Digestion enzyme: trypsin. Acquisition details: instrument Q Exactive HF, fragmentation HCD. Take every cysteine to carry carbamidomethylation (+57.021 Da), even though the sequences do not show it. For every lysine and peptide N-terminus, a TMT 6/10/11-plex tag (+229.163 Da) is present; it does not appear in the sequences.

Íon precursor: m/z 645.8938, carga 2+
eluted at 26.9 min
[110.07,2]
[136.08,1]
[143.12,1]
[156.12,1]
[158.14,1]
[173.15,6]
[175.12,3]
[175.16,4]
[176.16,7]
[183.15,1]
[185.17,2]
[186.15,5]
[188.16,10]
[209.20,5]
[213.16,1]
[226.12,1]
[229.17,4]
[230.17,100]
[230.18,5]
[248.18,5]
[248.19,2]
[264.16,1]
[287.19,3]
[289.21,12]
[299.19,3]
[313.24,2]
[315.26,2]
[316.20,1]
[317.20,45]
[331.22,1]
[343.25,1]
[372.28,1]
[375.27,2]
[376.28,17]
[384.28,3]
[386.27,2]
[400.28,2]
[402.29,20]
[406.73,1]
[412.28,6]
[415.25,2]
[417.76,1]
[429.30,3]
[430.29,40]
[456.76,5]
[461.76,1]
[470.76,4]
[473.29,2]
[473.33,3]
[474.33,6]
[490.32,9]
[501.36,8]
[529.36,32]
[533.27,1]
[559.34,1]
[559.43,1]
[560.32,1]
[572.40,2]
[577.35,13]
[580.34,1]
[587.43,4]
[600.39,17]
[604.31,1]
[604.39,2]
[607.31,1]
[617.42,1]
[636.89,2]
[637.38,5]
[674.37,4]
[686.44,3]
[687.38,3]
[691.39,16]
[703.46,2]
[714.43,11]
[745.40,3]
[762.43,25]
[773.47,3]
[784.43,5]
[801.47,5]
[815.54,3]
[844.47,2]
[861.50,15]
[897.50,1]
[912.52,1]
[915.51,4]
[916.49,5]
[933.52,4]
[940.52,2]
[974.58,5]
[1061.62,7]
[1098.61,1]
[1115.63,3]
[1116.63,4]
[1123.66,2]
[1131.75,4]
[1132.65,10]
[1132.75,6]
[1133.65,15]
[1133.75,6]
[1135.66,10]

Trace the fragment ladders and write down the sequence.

Neutral precursor mass: 1289.773 Da, from m/z 645.8938 at charge 2+.

Reading from the C-terminal end, the y series starts at water plus a proton (19.018):
y1 376.28: +357.26 = K(+229.16)
y2 490.32: +114.04 = N
y3 577.35: +87.03 = S
y4 691.39: +114.04 = N
y5 762.43: +71.04 = A
y6 861.50: +99.07 = V
y7 974.58: +113.08 = L/I
Subtract the last y ion from the whole peptide (MH+): 316.20 = S with the terminal +229.16

b ions in order from the N-terminus, measured from a proton (1.007):
b1 317.20: +316.19 = S with the terminal +229.16
b2 430.29: +113.09 = L/I
b3 529.36: +99.07 = V
b4 600.39: +71.03 = A
b5 714.43: +114.04 = N
b6 801.47: +87.04 = S
b7 915.51: +114.04 = N
Gap between the last b ion and the whole peptide (MH+, less water): 357.26 = K(+229.16)

Answer: the peptide is SIVANSNK, with calculated mass 1289.771 Da. Caveat: nothing in these steps tells L from I.

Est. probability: 99%
Annotation:
376.28 → y1 +K
490.32 → y2 +N
577.35 → y3 +S
691.39 → y4 +N
762.43 → y5 +A
861.50 → y6 +V
974.58 → y7 +I
317.20 → b1 +S
430.29 → b2 +I
529.36 → b3 +V
600.39 → b4 +A
714.43 → b5 +N
801.47 → b6 +S
915.51 → b7 +N
473.29 → y2-NH3
559.34 → y3-H2O
560.32 → y3-NH3
674.37 → y4-NH3
745.40 → y5-NH3
844.47 → y6-NH3
412.28 → b2-H2O
897.50 → b7-H2O
289.21 → a1
402.29 → a2
501.36 → a3
572.40 → a4
686.44 → a5
773.47 → a6
636.89 → prec-H2O^2
637.38 → prec-NH3^2
185.17 → IV-CO internal
213.16 → IV internal
230.17 → whole tag